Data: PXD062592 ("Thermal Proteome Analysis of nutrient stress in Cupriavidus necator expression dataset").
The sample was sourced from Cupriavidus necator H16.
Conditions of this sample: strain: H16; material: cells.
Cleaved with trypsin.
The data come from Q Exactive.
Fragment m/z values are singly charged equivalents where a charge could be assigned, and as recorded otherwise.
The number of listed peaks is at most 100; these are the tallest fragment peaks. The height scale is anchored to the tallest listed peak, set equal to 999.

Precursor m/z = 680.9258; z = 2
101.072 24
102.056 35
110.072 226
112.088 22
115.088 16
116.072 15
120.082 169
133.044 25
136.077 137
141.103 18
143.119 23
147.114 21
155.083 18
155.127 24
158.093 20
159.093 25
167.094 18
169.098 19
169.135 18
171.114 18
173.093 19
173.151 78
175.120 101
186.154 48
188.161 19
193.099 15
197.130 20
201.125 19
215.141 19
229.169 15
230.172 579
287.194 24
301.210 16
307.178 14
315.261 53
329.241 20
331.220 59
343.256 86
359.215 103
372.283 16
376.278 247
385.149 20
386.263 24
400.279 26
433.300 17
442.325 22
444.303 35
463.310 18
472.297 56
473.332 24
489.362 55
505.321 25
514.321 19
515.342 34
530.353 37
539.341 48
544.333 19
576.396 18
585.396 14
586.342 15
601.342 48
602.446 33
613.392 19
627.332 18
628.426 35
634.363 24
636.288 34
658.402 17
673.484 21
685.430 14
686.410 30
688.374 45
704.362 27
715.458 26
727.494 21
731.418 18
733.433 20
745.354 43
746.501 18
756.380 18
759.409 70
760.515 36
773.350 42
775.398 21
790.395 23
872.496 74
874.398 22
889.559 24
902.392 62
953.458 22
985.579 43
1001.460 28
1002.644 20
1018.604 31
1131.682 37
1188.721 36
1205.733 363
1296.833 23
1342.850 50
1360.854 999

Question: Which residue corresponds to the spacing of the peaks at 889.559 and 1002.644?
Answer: The spacing comes out at 113.085. That corresponds to leucine or isoleucine (L/I), residue mass 113.084.

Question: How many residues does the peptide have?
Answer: Peptide length = 8 residues.

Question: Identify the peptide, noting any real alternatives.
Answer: [+229.1629]-ELESALLK[+229.1629]
Probability correct: 99%

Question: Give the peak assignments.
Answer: [(376.278, "y1+"), (489.362, "y2+"), (602.446, "y3+"), (673.484, "y4+"), (760.515, "y5+"), (889.559, "y6+"), (1002.644, "y7+"), (359.215, "b1+"), (472.297, "b2+"), (601.342, "b3+"), (688.374, "b4+"), (759.409, "b5+"), (872.496, "b6+"), (985.579, "b7+"), (331.220, "a1+"), (444.303, "a2+"), (731.418, "a5+"), (1360.854, "p+"), (102.056, "Imm-E"), (230.172, "cleaved tag")]

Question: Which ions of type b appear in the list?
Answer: b1, b2, b3, b4, b5, b6 and b7.